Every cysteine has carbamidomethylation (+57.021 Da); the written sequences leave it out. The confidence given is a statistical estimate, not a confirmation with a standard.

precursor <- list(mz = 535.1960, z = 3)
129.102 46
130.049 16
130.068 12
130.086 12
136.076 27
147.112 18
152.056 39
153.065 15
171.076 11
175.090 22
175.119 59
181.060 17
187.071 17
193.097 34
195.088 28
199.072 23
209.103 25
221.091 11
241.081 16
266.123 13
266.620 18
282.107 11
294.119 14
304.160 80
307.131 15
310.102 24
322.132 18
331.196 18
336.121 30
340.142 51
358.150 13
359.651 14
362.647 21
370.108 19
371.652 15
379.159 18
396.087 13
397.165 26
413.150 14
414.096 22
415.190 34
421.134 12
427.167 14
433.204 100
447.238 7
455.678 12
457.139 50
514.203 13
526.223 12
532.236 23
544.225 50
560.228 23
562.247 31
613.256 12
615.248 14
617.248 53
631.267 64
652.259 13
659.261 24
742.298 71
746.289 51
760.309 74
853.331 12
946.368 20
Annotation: y1 +R 175.119; y2 +E 304.160; y3 +E 433.204; y4 +E 562.247; b3 +MAH 340.142; b4 +G 397.165; b5 +Y 560.228; b6 +G 617.248; b7 +E 746.289; y3-H2O 415.190; y5-H3PO4 631.267; y6-H3PO4 760.309; y6-NH3++ 421.134; y8-H3PO4 946.368; y11-H3PO4++ 652.259; b3-H2O 322.132; b4-H2O 379.159; a2 175.090; a5 532.236; internal GE 187.071; internal GY-CO 193.097; internal HG 195.088; internal AH 209.103; internal GY 221.091; internal AHG 266.123; internal HGY 358.150; immonium Y 136.076
Sequence: MAHGYGEES(ph)EEER 0.99
Modifications: phosphorylation on S9
Elemental formula: C61H91N18O29PS
Precursor error: +0.3 ppm
Share of listed intensity explained: 55%
Cleavages seen: 9 of 12
Neutral mass: 1602.566 Da

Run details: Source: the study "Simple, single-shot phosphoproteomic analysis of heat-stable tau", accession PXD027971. The study's record names Macaca mulatta and Rattus norvegicus. Sample conditions: material: dorsolateral prefrontal cortex; time: 19.5 years of age; age group: aged, low tau phosphorylation; extract: heat-stable fraction, TiO2 phosphopeptide enrichment. Proteins were cut into peptides with trypsin. Data were collected on Q Exactive.